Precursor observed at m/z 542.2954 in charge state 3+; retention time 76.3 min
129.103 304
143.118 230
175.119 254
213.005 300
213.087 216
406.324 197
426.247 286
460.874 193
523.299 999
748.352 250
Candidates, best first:
- KLDFDEIQIPPGPR | 90%
PTMs: none; Formula: C74H117N19O22; Theoretical neutral mass: 1623.8621 Da; Mass error: +1.4 ppm; Bonds covered: 4 of 13; Observed mass: 1623.864 Da
Fragment assignments:
m/z 523.299: y(5)
m/z 426.247: y(4)
m/z 175.119: y(1)
m/z 748.352: b(6)

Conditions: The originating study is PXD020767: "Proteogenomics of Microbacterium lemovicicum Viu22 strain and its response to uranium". Taxon: Microbacterium sp. LEw-1055. Sample conditions: strain: Viu22. Digestion protease: trypsin. Analysis was carried out on Q Exactive HF.